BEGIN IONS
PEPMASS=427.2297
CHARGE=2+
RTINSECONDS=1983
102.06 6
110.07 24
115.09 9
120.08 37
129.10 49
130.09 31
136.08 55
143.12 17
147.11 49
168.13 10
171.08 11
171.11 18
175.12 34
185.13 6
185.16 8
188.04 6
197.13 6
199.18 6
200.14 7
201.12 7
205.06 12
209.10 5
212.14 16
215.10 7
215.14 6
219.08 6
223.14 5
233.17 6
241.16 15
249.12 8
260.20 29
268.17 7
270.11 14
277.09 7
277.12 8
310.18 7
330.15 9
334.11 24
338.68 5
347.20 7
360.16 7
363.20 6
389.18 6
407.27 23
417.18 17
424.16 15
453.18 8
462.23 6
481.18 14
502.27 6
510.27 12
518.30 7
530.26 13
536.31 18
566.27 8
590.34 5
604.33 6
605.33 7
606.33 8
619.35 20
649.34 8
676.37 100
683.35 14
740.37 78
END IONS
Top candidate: LGM(ox)EFLK, 99%
Formula: C39H64N8O11S | Theoretical neutral mass: 852.4415 Da | Precursor error: +3.9 ppm | Matched intensity: 56% | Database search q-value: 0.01
Explained peaks:
E immonium	102.06
F immonium	120.08
y1-H2O	129.10
y1-NH3	130.09
a2	143.12
y1	147.11
b2	171.11
y2	260.20
int GM(ox)E	334.11
y3	407.27
int M(ox)EF	424.16
int GM(ox)EF	481.18
y4-H2O	518.30
b5-CH4SO	530.26
y4	536.31
y5-CH4SO	619.35
y6-CH4SO	676.37
y5	683.35
y6	740.37

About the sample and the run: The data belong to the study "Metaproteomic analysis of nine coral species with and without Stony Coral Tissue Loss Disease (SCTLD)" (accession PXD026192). Conditions of this sample: organism: Pseudodiploria clivosa; material: coral nubbin (tissue with skeleton). Proteolysis was carried out with trypsin. MS/MS acquired on Orbitrap Fusion Lumos.